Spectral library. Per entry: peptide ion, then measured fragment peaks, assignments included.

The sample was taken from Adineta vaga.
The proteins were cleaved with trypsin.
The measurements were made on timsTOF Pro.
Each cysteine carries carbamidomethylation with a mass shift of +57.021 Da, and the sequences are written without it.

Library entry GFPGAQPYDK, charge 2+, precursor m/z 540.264
262.137 : 12 (y2) | 278.090 : 12 | 294.018 : 14 | 335.200 : 11
347.171 : 16 | 392.193 : 12 | 423.215 : 10 | 424.146 : 12
426.198 : 11 | 427.198 : 17 | 438.220 : 78 (y8²⁺) | 438.705 : 17
438.720 : 87 (y8²⁺ M+1) | 444.219 : 56 | 459.199 : 15 | 459.732 : 21
464.225 : 13 | 466.224 : 11 | 472.219 : 16 | 482.270 : 12
487.781 : 14 | 495.950 : 13 | 504.217 : 13 | 512.172 : 13
518.277 : 14 | 522.258 : 50 (y4) | 522.734 : 16 | 524.261 : 18
526.719 : 13 | 542.271 : 13 | 544.216 : 10 | 563.276 : 15
574.286 : 14 | 576.231 : 12 | 579.328 : 14 | 614.291 : 10 (internal-PGAQPY)
615.300 : 13 | 641.340 : 16 | 657.305 : 18 | 657.339 : 29
663.018 : 11 | 665.324 : 11 | 682.682 : 14 | 684.100 : 17
692.360 : 11 | 706.349 : 12 | 721.347 : 28 (y6) | 721.366 : 13
725.334 : 16 | 729.327 : 12 | 730.325 : 12 | 750.311 : 10
778.350 : 10 | 778.377 : 100 (y7) | 778.398 : 12 | 781.386 : 17
784.369 : 12 | 820.393 : 35 | 834.372 : 15 | 834.404 : 17
857.410 : 10 (y8-H2O) | 875.427 : 63 (y8) | 917.438 : 13 | 931.443 : 13
Probability: 99%

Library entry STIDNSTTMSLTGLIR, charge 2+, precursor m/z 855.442
284.159 : 8 (b3-H2O) | 343.159 : 7 (internal-IDN) | 417.200 : 16 (b4) | 458.311 : 33 (y4)
486.219 : 11 | 488.196 : 7 | 513.231 : 11 (b5-H2O) | 531.244 : 20 (b5)
555.243 : 8 | 559.357 : 49 (y5) | 566.214 : 6 | 570.805 : 5
582.253 : 8 | 583.238 : 11 | 600.266 : 12 (b6-H2O) | 601.256 : 18 (b6-NH3)
614.277 : 6 | 618.271 : 13 (b6) | 672.442 : 38 (y6) | 683.299 : 15
684.286 : 8 | 694.307 : 5 | 696.352 : 6 (y13-NH3²⁺) | 701.309 : 10 (b7-H2O)
702.310 : 12 | 705.356 : 5 | 709.391 : 16 | 722.858 : 7
723.354 : 8 | 723.856 : 12 | 733.863 : 6 | 752.400 : 7 (y14-H2O²⁺)
752.893 : 9 (y14-NH3²⁺) | 759.472 : 100 (y7) | 761.404 : 17 (y14²⁺) | 761.908 : 20 (y14²⁺ M+1)
766.344 : 5 | 767.327 : 5 | 784.348 : 7 | 785.337 : 14
802.361 : 16 (b8-H2O) | 803.347 : 8 (b8-NH3) | 807.390 : 25 | 820.366 : 8 (b8)
822.474 : 8 | 828.920 : 13 | 837.427 : 11 | 837.926 : 17
846.431 : 24 (parent-H2O²⁺) | 848.927 : 5 | 890.516 : 59 (y8) | 898.361 : 5
905.421 : 29 | 937.443 : 9 | 969.535 : 10 | 977.547 : 6
991.563 : 61 (y9) | 1092.608 : 45 (y10) | 1098.580 : 6 | 1179.641 : 26 (y11)
1293.680 : 10 (y12) | 1294.687 : 10 (y12 M+1) | 1408.708 : 12 (y13) | 1409.714 : 16 (y13 M+1)
Probability: 99%

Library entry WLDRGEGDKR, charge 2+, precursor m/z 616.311
255.149 : 20 | 271.144 : 6 | 272.176 : 35 (a2) | 283.146 : 6
300.170 : 8 (b2) | 303.215 : 45 (y2) | 304.214 : 4 | 310.157 : 3
326.189 : 4 | 351.665 : 3 | 352.163 : 4 | 359.674 : 3
398.172 : 24 | 415.202 : 12 (b3) | 416.200 : 7 | 418.244 : 4 (y3)
440.226 : 3 | 443.722 : 3 | 445.203 : 3 | 458.236 : 8 (y4-NH3)
472.725 : 7 | 475.261 : 21 (y4) | 477.267 : 6 | 486.275 : 12
507.324 : 4 | 509.754 : 3 | 514.265 : 7 (y9-H2O²⁺) | 523.265 : 23 (y9²⁺)
537.260 : 8 | 558.261 : 11 | 566.799 : 3 | 571.274 : 6
587.275 : 3 (y5-NH3) | 593.805 : 6 | 594.302 : 11 | 599.295 : 3
604.306 : 15 (y5) | 607.301 : 4 (parent-H2O²⁺) | 607.313 : 3 | 607.796 : 28 (parent-NH3²⁺)
607.827 : 6 | 618.346 : 4 | 630.230 : 3 | 647.294 : 3
701.315 : 6 | 718.348 : 67 | 729.324 : 5 | 740.307 : 3
789.408 : 9 | 801.396 : 3 | 803.431 : 3 | 817.414 : 49 (y7)
828.412 : 3 | 891.456 : 8 | 915.413 : 20 (y8-NH3) | 929.397 : 5 (b8)
932.410 : 6 | 932.445 : 100 (y8) | 944.451 : 3 | 975.513 : 3
1004.545 : 5 | 1029.507 : 3 | 1045.525 : 40 (y9) | 1057.532 : 6
Probability: 95%

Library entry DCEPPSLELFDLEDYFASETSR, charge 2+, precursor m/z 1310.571
255.154 : 4 | 262.149 : 6 (y2) | 314.097 : 11 | 315.105 : 4
324.118 : 5 | 363.199 : 9 (y3) | 405.107 : 8 (b3) | 492.244 : 4 (y4)
497.213 : 4 | 502.162 : 4 (b4) | 508.239 : 4 | 524.246 : 5
524.272 : 10 (internal-PPSLE) | 579.273 : 28 (y5) | 637.334 : 5 | 650.312 : 33 (y6)
652.316 : 7 | 686.241 : 7 (b6) | 708.370 : 16 | 781.328 : 5 (b7-H2O)
785.419 : 4 | 797.375 : 31 (y7) | 799.328 : 14 (b7) | 876.443 : 4
899.445 : 6 | 900.380 : 5 (a8) | 928.374 : 13 (b8) | 929.371 : 15 (b8 M+1)
960.440 : 11 (y8) | 1041.451 : 6 (b9) | 1075.478 : 13 (y9) | 1108.525 : 100 (y19²⁺)
1110.048 : 4 | 1173.043 : 9 (y20²⁺) | 1188.549 : 4 | 1189.514 : 4
1190.522 : 5 | 1204.510 : 13 (y10) | 1267.603 : 4 | 1283.104 : 4
1284.100 : 5 | 1289.433 : 4 | 1301.588 : 5 (parent-H2O²⁺) | 1302.049 : 4 (parent-NH3²⁺)
1302.073 : 11 | 1303.575 : 16 (b11) | 1305.146 : 4 | 1306.591 : 7
1312.620 : 28 | 1312.710 : 8 | 1313.640 : 8 | 1314.565 : 6
1314.596 : 6 | 1315.136 : 12 | 1321.681 : 4 | 1325.659 : 4
1330.617 : 5 | 1332.657 : 6 | 1338.142 : 5 | 1343.131 : 5
1349.213 : 4 | 1349.236 : 5 | 1418.641 : 4 | 1432.601 : 7 (y12)
Probability: 99%